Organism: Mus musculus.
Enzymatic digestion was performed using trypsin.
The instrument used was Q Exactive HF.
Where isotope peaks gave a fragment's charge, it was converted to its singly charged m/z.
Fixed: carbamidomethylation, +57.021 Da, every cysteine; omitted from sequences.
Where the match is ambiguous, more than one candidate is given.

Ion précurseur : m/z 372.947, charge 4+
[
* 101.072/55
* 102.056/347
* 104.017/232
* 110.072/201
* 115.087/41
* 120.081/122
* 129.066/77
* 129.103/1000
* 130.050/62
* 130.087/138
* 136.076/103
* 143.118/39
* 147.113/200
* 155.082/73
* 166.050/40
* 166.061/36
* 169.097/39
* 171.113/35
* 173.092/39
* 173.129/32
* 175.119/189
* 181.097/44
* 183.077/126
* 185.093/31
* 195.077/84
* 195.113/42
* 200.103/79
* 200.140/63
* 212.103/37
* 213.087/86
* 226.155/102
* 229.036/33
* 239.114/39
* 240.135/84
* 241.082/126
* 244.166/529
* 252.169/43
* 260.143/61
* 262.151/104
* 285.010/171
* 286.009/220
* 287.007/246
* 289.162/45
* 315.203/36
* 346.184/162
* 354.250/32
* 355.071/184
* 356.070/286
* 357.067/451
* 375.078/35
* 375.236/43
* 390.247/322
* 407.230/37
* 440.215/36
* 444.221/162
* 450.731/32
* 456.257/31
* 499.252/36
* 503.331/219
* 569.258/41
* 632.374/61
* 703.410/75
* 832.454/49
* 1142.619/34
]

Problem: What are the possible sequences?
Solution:
1) AQEEAKEAELSRK, near certain, 99%

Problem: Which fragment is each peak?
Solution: 101.072: Q immonium, 102.056: E immonium, 129.103: y1-H2O, 130.087: y1-NH3, 147.113: y1, 183.077: b2-NH3, 200.103: b2, 252.169: y4++, 390.247: y3, 503.331: y4, 632.374: y5, 703.410: y6, 832.454: y7, 1142.619: y10-H2O

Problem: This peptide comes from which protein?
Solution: DnaJ homolog subfamily C member 9 (Dnajc9, Q91WN1), residues 193 to 205.

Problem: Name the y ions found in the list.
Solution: y1, y3, y4, y5, y6 and y7.

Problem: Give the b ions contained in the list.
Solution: b2.